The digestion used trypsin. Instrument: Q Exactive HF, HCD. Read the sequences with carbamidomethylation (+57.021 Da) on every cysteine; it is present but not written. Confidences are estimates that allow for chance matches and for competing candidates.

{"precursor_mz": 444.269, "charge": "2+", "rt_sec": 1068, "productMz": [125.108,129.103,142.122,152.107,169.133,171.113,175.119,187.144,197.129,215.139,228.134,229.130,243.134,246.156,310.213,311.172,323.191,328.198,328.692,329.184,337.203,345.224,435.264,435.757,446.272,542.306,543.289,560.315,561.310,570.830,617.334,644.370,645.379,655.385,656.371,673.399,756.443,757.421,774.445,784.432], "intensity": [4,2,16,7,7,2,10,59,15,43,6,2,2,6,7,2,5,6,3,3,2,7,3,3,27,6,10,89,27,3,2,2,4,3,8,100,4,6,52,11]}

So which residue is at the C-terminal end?
Arginine [R].

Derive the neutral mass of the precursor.
First m/z − 1.00728, then × 2: 886.523 Da.

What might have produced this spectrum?
LTINTVAR
Match probability: 99%

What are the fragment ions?
175.119 -> y1; 246.156 -> y2; 345.224 -> y3; 446.272 -> y4; 560.315 -> y5; 673.399 -> y6; 337.203 -> y6^2+; 774.445 -> y7; 215.139 -> b2; 229.130 -> y2-17; 328.198 -> y3-17; 542.306 -> y5-18; 543.289 -> y5-17; 655.385 -> y6-18; 656.371 -> y6-17; 328.692 -> y6-17^2+; 756.443 -> y7-18; 757.421 -> y7-17; 197.129 -> b2-18; 310.213 -> b3-18; 187.144 -> a2; 435.264 -> prec-18^2+; 435.757 -> prec-17^2+; 171.113 -> int. VA; 228.134 -> int. IN; 311.172 -> int. TIN-18; 329.184 -> int. TIN

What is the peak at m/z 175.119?
The peak at m/z 175.119 is assigned to y1, which represents the last residue (R), charge 1+.

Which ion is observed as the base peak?
The ion observed at m/z 673.399 is y6. It represents the last 6 residues (INTVAR), charge 1+.

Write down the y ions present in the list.
y1, y2, y3, y4, y5, y6 and y7.